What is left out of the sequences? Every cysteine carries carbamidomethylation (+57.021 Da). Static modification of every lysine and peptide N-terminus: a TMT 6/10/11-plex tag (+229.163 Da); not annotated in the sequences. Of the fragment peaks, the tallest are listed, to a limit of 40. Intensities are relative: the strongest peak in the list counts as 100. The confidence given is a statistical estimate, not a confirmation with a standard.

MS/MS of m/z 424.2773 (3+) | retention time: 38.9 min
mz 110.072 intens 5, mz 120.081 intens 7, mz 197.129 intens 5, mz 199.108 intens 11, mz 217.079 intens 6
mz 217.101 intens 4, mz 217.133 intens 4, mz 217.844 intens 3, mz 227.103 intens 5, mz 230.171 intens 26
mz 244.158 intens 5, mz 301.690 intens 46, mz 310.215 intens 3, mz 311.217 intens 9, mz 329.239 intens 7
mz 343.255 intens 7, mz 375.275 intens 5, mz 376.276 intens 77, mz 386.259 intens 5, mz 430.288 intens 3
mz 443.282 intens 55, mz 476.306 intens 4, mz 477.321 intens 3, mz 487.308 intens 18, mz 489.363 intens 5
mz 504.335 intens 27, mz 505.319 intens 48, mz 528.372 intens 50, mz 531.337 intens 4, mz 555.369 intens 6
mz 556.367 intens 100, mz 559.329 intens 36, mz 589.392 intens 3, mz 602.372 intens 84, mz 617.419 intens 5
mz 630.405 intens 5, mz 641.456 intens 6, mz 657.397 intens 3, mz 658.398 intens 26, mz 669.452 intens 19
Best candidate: VGGILPEK (very strong, 99%)
Mods: only the fixed ones | Chemical formula: C53[13C]8H105N11[15N]2O15 | Precursor mass error: +3.0 ppm | Explained intensity: 75% | Bonds covered: 7 of 7 | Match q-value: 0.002
Peak labels:
| m/z | ion |
|---|---|
| 376.28 | y1 |
| 505.32 | y2 |
| 602.37 | y3 |
| 301.69 | y3 2+ |
| 329.24 | b1 |
| 386.26 | b2 |
| 443.28 | b3 |
| 556.37 | b4 |
| 669.45 | b5 |
| 487.31 | y2-H2O |
| 244.16 | y2-H2O 2+ |
| 528.37 | a4 |
| 641.46 | a5 |
| 199.11 | internal-PE-CO |
| 227.10 | internal-PE |
| 230.17 | cleaved tag |

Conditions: Sample from Rattus norvegicus. Recorded for this sample: material: adenohypophysis; multiplexed conditions: negative control and GnRH (gonadorelin) treated. The proteins were cleaved with trypsin. Acquisition details: instrument Q Exactive HF, fragmentation HCD.